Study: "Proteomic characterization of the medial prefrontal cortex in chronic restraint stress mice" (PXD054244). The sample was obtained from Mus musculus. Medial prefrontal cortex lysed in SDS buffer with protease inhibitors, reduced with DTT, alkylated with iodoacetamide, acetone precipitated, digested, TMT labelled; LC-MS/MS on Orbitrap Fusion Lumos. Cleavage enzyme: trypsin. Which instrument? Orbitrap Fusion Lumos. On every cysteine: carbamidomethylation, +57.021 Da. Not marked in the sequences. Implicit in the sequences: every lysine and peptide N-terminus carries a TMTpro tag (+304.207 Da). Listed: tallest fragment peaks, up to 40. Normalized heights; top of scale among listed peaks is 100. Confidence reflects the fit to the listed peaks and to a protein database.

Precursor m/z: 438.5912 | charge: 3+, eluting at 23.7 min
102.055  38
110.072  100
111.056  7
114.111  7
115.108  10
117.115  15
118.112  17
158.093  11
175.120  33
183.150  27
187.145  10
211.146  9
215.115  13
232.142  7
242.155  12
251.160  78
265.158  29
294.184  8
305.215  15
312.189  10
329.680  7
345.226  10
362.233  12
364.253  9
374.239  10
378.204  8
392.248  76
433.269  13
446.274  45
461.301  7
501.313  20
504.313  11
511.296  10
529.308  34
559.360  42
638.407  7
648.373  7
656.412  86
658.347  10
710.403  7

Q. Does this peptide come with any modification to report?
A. No.

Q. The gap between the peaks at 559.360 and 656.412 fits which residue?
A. Difference 97.052, in line with proline (P) (residue mass 97.053).

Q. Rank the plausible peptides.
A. SHEPLTLGR (0.99)

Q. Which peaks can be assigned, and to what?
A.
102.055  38 imm(E)
110.072  100 imm(H)
111.056  7 unassigned
114.111  7 unassigned
115.108  10 unassigned
117.115  15 unassigned
118.112  17 unassigned
158.093  11 y1-NH3
175.120  33 y1
183.150  27 PL-CO internal
187.145  10 unassigned
211.146  9 PL internal
215.115  13 y2-NH3
232.142  7 y2
242.155  12 unassigned
251.160  78 unassigned
265.158  29 b2 2+
294.184  8 unassigned
305.215  15 intact tag
312.189  10 unassigned
329.680  7 b3 2+
345.226  10 y3
362.233  12 unassigned
364.253  9 a1
374.239  10 unassigned
378.204  8 b4 2+
392.248  76 b1
433.269  13 unassigned
446.274  45 y4
461.301  7 unassigned
501.313  20 a2
504.313  11 unassigned
511.296  10 b2-H2O
529.308  34 b2
559.360  42 y5
638.407  7 y6-H2O
648.373  7 unassigned
656.412  86 y6
658.347  10 b3
710.403  7 unassigned

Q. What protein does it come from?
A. Basement membrane-specific heparan sulfate proteoglycan core protein (Hspg2, E9PZ16), residues 3997 to 4005.

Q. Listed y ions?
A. y1, y2, y3, y4, y5 and y6.